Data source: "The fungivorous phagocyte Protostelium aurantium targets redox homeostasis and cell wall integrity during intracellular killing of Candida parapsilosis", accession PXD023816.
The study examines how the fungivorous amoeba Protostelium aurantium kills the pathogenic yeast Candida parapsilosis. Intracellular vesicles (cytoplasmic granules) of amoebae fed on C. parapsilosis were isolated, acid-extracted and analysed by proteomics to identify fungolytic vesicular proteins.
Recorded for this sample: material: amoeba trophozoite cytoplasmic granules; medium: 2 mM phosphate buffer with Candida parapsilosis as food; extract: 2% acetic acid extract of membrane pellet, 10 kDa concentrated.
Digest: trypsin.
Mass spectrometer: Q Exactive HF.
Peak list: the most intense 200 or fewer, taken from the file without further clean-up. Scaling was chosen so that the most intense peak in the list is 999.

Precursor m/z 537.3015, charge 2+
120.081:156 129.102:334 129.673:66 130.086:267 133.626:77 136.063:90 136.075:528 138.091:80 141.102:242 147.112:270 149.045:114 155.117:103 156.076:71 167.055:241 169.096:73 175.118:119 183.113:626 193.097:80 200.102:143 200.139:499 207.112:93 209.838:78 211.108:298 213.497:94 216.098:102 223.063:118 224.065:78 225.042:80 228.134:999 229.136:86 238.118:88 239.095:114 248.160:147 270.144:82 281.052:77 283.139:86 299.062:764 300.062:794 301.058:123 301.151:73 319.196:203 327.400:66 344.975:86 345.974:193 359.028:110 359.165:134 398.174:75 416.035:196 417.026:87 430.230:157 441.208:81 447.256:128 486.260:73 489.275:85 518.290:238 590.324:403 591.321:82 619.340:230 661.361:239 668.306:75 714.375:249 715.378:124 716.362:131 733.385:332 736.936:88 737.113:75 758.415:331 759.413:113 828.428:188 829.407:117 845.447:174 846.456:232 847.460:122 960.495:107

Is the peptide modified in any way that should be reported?
No, nothing to report.

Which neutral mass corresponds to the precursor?
Mass (neutral) 1072.588 Da, computed as (m/z − 1.00728) × 2.

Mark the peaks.
  147.112 y1 +K
  248.160 y2 +T
  319.196 y3 +A
  447.256 y4 +Q
  518.290 y5 +A
  619.340 y6 +T
  733.385 y7 +N
  846.456 y8 +I
  960.495 y9 +N
  228.134 b2 +IN
  129.102 y1-H2O
  130.086 y1-NH3
  430.230 y4-NH3
  716.362 y7-NH3
  211.108 b2-NH3
  200.139 a2
  283.139 internal TAQ-H2O
  301.151 internal TAQ
  229.136 b2 13C
  847.460 y8 13C

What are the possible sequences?
ININTAQATK, 99%

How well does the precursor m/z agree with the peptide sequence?
Against the calculated m/z of 537.3011, the error is +0.7 ppm.

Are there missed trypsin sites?
Missed cleavages: none.